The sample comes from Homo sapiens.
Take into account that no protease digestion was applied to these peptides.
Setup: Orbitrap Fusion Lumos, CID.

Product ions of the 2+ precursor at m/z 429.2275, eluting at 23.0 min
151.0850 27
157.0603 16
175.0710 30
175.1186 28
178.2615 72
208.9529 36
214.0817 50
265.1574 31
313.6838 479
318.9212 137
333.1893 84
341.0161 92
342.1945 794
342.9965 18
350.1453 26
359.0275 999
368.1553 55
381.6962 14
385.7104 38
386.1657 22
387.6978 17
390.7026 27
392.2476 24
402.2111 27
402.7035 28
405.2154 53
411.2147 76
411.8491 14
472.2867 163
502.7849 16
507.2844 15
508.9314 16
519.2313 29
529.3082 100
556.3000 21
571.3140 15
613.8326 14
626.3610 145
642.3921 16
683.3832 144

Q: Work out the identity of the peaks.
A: y1 +R (175.1186) | y4 +PSL (472.2867) | y5 +G (529.3082) | y5 2+ (265.1574) | y6 +P (626.3610) | y6 2+ (313.6838) | y7 +G (683.3832) | y7 2+ (342.1945) | y8 2+ +S (385.7104) | b2 +SS (175.0710) | b5 +GPG (386.1657) | y7-H2O 2+ (333.1893) | b2-H2O (157.0603) | b3-H2O (214.0817) | b5-H2O (368.1553)

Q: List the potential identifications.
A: SSGPGPSLR
Estimated confidence: 99%

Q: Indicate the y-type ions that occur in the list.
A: y1, y4, y5, y6, y7 and y8.

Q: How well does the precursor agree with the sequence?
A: The theoretical value, m/z 429.2274, yields a relative error of +0.2 ppm.